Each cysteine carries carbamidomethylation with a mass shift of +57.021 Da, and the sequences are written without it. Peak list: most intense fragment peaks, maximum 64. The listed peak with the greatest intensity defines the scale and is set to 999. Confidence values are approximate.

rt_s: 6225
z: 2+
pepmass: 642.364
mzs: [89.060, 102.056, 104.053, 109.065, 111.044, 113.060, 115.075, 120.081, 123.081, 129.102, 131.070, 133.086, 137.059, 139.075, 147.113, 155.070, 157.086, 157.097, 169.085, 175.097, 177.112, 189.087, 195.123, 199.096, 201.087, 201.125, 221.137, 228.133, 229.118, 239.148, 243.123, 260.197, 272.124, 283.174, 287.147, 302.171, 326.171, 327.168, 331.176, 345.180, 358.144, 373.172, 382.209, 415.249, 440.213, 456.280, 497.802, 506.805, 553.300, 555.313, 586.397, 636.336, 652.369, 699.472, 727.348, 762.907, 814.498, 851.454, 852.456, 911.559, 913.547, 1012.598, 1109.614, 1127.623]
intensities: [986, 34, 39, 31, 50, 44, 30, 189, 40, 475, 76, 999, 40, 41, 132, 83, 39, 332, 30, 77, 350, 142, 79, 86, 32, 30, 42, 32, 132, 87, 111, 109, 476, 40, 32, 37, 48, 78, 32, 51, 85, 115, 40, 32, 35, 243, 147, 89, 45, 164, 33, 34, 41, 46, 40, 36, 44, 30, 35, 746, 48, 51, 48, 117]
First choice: [+43.0058]-LDTPDINIVLK
Est. probability: 0.99
Calculated monoisotopic mass: 1282.7133 Da
Share of listed intensity explained: 46%
Bonds covered: 8 of 10
From protein: NK-tumor recognition protein (NKTR, P30414)
Position in protein: 1153-1163
Taxon: Homo sapiens
Observed mass: 1282.713 Da
Residues the ladder does not order: N7-V9
Matched peaks:
mz,ion
129.10,a1
147.11,y1
157.10,b1
201.13,int. DI-CO
228.13,int. IN
229.12,int. DI
260.20,y2
272.12,b2
326.17,int. PDI
345.18,a3
373.17,b3
440.21,int. PDIN
456.28,y8++
497.80,y9-H2O++
506.81,y9++
553.30,int. PDINI
555.31,y10-H2O++
586.40,y5
652.37,int. PDINIV
699.47,y6
814.50,y7
911.56,y8
1012.60,y9
1109.61,y10-H2O
1127.62,y10

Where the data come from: The sample derives from Homo sapiens. Conditions of this sample: strain: U2OS; treatment: hydroxyurea; time: 24 h; extract: His10-SUMO-2 conjugate purification (denaturing). Proteolytic enzyme: trypsin. The fragments were produced by HCD.